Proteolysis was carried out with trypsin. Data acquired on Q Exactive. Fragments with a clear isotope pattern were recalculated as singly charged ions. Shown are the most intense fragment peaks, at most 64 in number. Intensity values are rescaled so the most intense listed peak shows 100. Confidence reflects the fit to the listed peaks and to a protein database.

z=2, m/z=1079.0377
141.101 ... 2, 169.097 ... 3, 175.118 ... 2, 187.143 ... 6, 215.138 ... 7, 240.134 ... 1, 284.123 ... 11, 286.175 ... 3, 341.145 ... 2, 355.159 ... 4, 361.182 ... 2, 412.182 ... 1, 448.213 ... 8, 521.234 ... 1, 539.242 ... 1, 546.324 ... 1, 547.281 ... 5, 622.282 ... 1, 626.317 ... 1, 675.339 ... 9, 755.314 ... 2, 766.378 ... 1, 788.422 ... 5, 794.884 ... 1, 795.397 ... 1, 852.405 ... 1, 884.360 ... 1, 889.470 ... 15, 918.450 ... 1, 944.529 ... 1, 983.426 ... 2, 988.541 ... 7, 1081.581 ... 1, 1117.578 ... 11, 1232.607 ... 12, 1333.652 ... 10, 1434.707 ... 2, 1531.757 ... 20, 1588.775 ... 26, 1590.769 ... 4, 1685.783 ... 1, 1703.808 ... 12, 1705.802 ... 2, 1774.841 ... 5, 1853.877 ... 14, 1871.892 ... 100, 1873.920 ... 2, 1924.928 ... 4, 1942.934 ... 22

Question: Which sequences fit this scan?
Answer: {"TLAPADGPTTDEVTLQVSGER": "99%"}

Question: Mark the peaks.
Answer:
AP-CO internal: 141.101
AP internal: 169.097
y1: 175.118
a2: 187.143
b2: 215.138
APA internal: 240.134
PAD internal: 284.123
b3: 286.175
PADG internal: 341.145
APAD internal: 355.159
y3: 361.182
y4: 448.213
PADGPT internal: 539.242
y5: 547.281
b7: 626.317
y6: 675.339
y14++: 766.378
y7: 788.422
y15++: 794.884
y16++: 852.405
y8: 889.470
y9: 988.541
y10: 1117.578
y11: 1232.607
y12: 1333.652
y13: 1434.707
y14: 1531.757
y15: 1588.775
y16-H2O: 1685.783
y16: 1703.808
y17: 1774.841
y18: 1871.892
y19-H2O: 1924.928
y19: 1942.934